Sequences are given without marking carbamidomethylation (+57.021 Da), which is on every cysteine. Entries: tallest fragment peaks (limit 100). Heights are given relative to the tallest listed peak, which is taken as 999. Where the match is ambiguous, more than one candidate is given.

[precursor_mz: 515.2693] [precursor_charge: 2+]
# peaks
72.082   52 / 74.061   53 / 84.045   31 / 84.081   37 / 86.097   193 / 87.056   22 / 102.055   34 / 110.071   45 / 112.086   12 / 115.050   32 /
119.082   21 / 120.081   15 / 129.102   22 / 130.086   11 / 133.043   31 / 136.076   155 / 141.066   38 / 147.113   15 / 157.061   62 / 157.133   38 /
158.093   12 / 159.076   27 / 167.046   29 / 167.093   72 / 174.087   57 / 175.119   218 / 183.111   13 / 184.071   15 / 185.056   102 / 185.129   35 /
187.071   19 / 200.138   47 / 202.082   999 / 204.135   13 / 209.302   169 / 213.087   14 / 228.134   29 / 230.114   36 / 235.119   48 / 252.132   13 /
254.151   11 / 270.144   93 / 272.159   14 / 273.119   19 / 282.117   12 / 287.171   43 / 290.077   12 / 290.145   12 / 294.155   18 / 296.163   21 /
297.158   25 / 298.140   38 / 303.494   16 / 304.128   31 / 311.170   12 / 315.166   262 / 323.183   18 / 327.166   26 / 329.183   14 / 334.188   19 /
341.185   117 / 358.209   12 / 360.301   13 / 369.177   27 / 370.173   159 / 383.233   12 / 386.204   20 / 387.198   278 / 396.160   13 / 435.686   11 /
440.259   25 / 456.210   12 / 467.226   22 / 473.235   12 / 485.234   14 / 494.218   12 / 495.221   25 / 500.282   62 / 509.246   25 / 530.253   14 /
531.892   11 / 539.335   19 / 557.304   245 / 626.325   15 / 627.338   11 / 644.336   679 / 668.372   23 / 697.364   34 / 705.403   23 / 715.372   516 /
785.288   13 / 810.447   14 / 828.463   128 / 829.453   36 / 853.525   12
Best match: ISNNKN(+0.98)PNK [likely] or ISNNKNPN(+0.98)K [long shot]
The site of the modification is ambiguous.
Measured neutral mass: 1028.524 Da
Labelled peaks (top candidate): {"84.081": "imm. K-NH3", "86.097": "imm. L/I", "87.056": "imm. N", "129.102": "y1-H2O", "130.086": "y1-NH3", "147.113": "y1", "183.111": "b2-H2O", "287.171": "a3", "297.158": "b3-H2O", "298.140": "b3-NH3", "315.166": "b3", "341.185": "y3-NH3", "358.209": "y3", "456.210": "y4-NH3", "473.235": "y4", "557.304": "b5", "715.372": "y6"}

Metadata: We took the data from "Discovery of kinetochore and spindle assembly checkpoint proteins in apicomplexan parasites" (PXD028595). The sample was prepared from Plasmodium berghei anka. The sample: strain: ANKA; extract: immunoprecipitation (on-bead digest). Spectra were acquired on Q Exactive HF.